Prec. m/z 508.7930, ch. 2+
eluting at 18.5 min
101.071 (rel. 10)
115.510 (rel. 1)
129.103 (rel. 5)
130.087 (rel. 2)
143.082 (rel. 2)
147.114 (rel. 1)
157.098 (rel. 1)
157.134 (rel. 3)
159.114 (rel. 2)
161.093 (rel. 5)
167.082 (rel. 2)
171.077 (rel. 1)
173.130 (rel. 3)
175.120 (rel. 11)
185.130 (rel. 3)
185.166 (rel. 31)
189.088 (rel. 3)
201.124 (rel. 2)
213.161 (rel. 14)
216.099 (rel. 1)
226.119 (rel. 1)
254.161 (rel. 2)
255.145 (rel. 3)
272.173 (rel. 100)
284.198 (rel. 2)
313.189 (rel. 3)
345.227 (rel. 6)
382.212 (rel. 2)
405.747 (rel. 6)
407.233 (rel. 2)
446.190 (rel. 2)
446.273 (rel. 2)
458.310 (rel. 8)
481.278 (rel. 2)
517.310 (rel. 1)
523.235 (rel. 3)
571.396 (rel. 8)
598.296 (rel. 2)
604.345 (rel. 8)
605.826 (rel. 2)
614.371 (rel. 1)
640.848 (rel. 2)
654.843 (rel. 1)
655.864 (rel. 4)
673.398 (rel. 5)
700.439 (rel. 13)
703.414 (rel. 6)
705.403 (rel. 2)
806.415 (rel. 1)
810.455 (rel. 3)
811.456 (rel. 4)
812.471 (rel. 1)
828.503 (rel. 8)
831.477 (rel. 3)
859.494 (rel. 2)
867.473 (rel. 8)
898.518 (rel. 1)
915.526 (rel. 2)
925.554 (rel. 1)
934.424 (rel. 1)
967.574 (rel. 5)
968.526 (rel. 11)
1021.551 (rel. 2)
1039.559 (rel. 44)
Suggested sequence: TSQEIIGLR
Confidence: 99%
Other contenders: -
Modifications: none | Precursor mass error: +5.1 ppm | Matched intensity: 21% | Protein match: PRC-barrel domain protein (DEACI_1394, A0A8S0XBC6) | Species: Acididesulfobacillus acetoxydans | Observed mass: 1015.571 Da
Marked peaks: 175.120 y1, 345.227 y3, 458.310 y4, 571.396 y5, 700.439 y6, 828.503 y7, 915.526 y8, 189.088 b2, 446.190 b4, 405.747 y7-H2O++, 171.077 b2-H2O, 161.093 a2, 101.071 imm(Q)

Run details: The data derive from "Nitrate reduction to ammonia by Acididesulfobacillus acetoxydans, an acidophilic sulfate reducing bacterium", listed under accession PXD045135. This sample is of Acididesulfobacillus acetoxydans origin. Sample details: strain: DSM 29876; material: cells; medium: anoxic basal medium with glycerol and yeast extract; time: mid-exponential phase; treatment: nitrate as electron acceptor (20 mM nitrate). The enzyme used for digestion was trypsin. Mass spectrometer: Orbitrap Exploris 480. Fragmentation method: HCD.